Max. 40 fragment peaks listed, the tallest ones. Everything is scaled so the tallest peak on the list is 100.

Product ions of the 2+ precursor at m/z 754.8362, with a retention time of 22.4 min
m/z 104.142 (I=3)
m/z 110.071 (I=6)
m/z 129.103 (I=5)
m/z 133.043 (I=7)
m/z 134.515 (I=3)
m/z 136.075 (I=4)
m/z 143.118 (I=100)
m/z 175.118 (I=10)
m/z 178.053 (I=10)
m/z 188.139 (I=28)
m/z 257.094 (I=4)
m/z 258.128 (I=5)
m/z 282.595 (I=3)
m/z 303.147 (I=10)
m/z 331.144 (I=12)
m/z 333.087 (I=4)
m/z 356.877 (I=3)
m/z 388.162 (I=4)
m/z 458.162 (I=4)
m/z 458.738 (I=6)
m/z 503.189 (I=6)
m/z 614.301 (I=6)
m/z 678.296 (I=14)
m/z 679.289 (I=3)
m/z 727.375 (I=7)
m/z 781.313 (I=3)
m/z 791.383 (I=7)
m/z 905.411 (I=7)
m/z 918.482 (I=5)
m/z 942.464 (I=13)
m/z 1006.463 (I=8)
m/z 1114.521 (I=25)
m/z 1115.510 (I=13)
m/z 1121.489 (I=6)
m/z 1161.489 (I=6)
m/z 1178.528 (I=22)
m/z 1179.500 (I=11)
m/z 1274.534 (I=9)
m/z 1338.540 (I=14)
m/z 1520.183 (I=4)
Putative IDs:
1) [Carbamidomethyl]-LC[Carbamidomethyl]GDTNLNNM[Oxidation]QR: 0.85
2) other: 0.15
Mods: carbamidomethylation on the N-terminus, carbamidomethylation on C2 and oxidation on M10
Calculated mass: 1507.6508 Da
Precursor error: +4.7 ppm
Matched intensity: 67%
Bonds covered: 8 of 11
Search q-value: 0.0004
Explained peaks:
- y1+, 175.118
- y5+, 678.296
- y6+, 791.383
- y7+, 905.411
- y8+, 1006.463
- y9+, 1121.489
- y10+, 1178.528
- y11+, 1338.540
- b2+, 331.144
- b3+, 388.162
- b4+, 503.189
- y5-CH4SO+, 614.301
- y6-CH4SO+, 727.375
- y8-CH4SO+, 942.464
- y10-CH4SO+, 1114.521
- y10-NH3+, 1161.489
- a1+, 143.118
- a2+, 303.147
- immonium C(cam), 133.043

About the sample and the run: Proteins were subjected to digestion with trypsin. Spectra were acquired by HCD fragmentation; the instrument was Q Exactive.